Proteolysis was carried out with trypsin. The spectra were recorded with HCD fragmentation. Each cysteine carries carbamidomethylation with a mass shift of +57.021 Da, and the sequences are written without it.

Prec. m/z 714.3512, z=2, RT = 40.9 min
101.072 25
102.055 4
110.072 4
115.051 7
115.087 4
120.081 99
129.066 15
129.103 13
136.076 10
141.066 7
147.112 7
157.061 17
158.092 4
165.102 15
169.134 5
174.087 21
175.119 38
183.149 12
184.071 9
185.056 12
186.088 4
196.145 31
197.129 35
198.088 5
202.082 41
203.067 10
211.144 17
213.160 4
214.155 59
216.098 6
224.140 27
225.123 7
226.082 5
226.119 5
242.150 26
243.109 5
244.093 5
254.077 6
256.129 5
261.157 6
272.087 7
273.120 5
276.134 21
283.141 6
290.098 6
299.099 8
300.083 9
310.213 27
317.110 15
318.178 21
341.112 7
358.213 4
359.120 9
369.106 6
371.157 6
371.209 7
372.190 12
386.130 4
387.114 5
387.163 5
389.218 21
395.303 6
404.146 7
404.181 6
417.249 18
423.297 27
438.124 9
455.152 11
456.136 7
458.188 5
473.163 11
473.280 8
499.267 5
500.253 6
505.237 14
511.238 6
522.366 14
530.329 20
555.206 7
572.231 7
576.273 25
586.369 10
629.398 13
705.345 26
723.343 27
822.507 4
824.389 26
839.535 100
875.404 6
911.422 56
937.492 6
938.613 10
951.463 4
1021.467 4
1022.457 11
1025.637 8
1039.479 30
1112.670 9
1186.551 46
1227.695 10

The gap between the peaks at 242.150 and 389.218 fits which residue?
The step is 147.068; phenylalanine (F) has residue mass 147.068 and matches it.

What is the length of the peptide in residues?
Length: 12 residues.

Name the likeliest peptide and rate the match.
{"QLFQSTFATNDR": "99%"}

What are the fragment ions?
| m/z | ion |
|---|---|
| 175.119 | y1+ |
| 505.237 | y4+ |
| 576.273 | y5+ |
| 723.343 | y6+ |
| 824.389 | y7+ |
| 911.422 | y8+ |
| 1039.479 | y9+ |
| 1186.551 | y10+ |
| 242.150 | b2+ |
| 389.218 | b3+ |
| 158.092 | y1-NH3+ |
| 273.120 | y2-NH3+ |
| 387.163 | y3-NH3+ |
| 1021.467 | y9-H2O+ |
| 1022.457 | y9-NH3+ |
| 511.238 | y9-H2O++ |
| 224.140 | b2-H2O+ |
| 225.123 | b2-NH3+ |
| 371.209 | b3-H2O+ |
| 372.190 | b3-NH3+ |
| 499.267 | b4-H2O+ |
| 500.253 | b4-NH3+ |
| 101.072 | a1+ |
| 214.155 | a2+ |
| 198.088 | int. QS-H2O |
| 216.098 | int. QS |
| 276.134 | int. FQ |
| 120.081 | imm(F) |
Looks chimeric with: NSDSSVPIVLVGNK, charge 2, m/z 714.89; its peaks: y1+ 147.112, b2+ 202.082, y2+ 261.157, b3+ 317.110, y3+ 318.178, y4+ 417.249, y5+ 530.329, y6+ 629.398, y8+ 839.535, y10+ 1025.637, y11+ 1112.670, y12+ 1227.695